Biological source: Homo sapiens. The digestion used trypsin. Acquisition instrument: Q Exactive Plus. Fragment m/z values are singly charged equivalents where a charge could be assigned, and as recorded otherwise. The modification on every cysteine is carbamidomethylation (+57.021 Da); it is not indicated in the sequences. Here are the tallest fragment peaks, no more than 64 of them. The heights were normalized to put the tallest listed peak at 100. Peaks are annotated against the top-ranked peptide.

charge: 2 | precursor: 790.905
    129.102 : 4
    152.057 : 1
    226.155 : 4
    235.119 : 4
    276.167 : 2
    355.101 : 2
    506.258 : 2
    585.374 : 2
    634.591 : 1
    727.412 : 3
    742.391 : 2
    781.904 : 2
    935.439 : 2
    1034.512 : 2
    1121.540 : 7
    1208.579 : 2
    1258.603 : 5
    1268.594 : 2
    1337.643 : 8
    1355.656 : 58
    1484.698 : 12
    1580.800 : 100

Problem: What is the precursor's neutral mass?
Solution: Take the m/z, subtract 1.00728, multiply what remains by 2, and you get 1579.795 Da.

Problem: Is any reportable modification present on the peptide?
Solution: No.

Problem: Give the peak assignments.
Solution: 276.167 -> y2 | 506.258 -> y4 | 935.439 -> y8 | 1034.512 -> y9 | 1121.540 -> y10 | 1258.603 -> y11 | 1355.656 -> y12 | 226.155 -> b2 | 1337.643 -> y12-H2O | 781.904 -> p-H2O^2 | 1580.800 -> p | 235.119 -> internal-PH

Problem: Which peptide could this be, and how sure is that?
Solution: PKPHSVSLNDTETR
Estimated confidence: confident

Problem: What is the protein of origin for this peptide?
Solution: Vesicle-associated membrane protein-associated protein A (VAPA, Q9P0L0), residues 160 to 173.

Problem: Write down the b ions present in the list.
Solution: b2.

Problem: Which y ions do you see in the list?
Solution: y2, y4, y8, y9, y10, y11 and y12.